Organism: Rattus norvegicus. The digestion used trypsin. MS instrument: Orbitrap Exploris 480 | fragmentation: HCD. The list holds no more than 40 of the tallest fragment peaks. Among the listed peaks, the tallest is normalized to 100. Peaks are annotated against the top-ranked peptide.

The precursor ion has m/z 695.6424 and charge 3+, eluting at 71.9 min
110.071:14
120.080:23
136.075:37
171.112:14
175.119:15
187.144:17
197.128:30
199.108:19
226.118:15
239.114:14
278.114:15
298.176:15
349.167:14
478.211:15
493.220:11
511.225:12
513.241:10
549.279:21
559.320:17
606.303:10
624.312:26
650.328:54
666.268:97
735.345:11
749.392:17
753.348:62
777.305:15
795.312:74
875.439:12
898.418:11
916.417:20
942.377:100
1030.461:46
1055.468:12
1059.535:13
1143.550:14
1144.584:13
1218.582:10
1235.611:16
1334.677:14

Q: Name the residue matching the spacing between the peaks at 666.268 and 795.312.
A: The gap equals 129.044 and corresponds to glutamate (E), which has a residue mass of 129.043.

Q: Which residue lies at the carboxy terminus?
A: That is arginine (R).

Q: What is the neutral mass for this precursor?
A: That works out to 2083.905 Da: (m/z − 1.00728) × 3.

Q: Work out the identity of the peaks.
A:
  175.12 y1
  349.17 y2
  478.21 y3
  666.27 y5
  795.31 y6
  942.38 y7
  1055.47 y8
  239.11 b2
  511.23 b5
  624.31 b6
  753.35 b7
  916.42 b8
  1030.46 b9
  1143.55 b10
  777.31 y6-H2O
  493.22 b5-H2O
  606.30 b6-H2O
  735.35 b7-H2O
  898.42 b8-H2O
  278.11 int YN
  110.07 imm(H)
  120.08 imm(F)
  136.08 imm(Y)

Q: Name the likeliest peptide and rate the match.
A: THNSALEYNIFEGMEC[+71.0371]R
Estimated probability: 90%

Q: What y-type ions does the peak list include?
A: y1, y2, y3, y5, y6, y7 and y8.

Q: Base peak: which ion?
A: What appears at m/z 942.377 is y7, namely the last 7 residues (FEGMECR), charge 1+.

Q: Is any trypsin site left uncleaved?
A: Missed sites: 0.

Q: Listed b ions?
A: b2, b5, b6, b7, b8, b9 and b10.